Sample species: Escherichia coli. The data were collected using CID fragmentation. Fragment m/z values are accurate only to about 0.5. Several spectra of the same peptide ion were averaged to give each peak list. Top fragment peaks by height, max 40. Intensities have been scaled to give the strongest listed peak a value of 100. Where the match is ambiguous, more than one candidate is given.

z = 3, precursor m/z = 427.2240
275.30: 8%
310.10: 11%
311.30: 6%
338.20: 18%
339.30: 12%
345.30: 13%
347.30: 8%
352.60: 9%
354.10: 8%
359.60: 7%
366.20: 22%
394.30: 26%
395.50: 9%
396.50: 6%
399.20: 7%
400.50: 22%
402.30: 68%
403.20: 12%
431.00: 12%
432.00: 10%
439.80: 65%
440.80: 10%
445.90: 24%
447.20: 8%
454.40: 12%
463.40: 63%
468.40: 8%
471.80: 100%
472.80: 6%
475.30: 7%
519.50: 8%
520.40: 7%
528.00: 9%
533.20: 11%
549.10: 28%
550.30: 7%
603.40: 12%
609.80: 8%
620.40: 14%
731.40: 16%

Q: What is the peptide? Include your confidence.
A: E[Glu->pyro-Glu]IIHQQM[Oxidation]GGLR, almost certain, 99%

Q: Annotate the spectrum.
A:
* 345.30 = y3 +GLR
* 402.30 = y4 +G
* 275.30 = y5(2+) +M[Oxidation]
* 471.80 = y8(2+) +HQQ
* 338.20 = b3 +E[Glu->pyro-Glu]II
* 475.30 = b4 +H
* 603.40 = b5 +Q
* 731.40 = b6 +Q
* 366.20 = b6(2+)
* 439.80 = b7(2+) +M[Oxidation]
* 468.40 = b8(2+) +G